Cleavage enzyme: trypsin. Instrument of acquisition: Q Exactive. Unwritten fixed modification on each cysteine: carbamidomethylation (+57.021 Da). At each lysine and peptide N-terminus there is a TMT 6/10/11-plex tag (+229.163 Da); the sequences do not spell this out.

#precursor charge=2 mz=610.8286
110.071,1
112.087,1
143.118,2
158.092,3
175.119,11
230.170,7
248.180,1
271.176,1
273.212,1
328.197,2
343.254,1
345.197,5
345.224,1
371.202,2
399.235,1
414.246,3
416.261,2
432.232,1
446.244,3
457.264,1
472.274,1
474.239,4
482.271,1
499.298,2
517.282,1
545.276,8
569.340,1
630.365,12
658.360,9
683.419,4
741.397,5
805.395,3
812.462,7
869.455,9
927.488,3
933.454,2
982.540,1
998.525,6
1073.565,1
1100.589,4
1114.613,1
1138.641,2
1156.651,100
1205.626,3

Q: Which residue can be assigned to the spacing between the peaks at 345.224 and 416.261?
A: They sit 71.037 apart, and that matches alanine (A) (residue mass 71.037).

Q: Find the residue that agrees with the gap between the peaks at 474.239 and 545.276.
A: For a gap of 71.037, the match is alanine (A), with residue mass 71.037.

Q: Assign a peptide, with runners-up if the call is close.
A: DEAIM(ox)AGIR - confident

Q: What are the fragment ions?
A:
  112.087 imm R-17
  158.092 y1-17
  175.119 y1
  230.170 tag ion
  271.176 y2-17
  328.197 y3-17
  345.197 b1
  345.224 y3
  399.235 y4-17
  416.261 y4
  446.244 a2
  474.239 b2
  499.298 y5-64
  517.282 a3
  545.276 b3
  630.365 a4
  658.360 b4
  683.419 y7-64
  741.397 b5-64
  805.395 b5
  812.462 y8-64
  869.455 b7-64
  933.454 b7
  982.540 b8-64

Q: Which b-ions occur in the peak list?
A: b1, b2, b3, b4, b5 and b7.

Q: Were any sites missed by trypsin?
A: No.

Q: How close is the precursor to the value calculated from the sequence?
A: Calculated m/z 610.8290 implies an error of -0.6 ppm.

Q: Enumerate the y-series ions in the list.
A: y1, y3 and y4.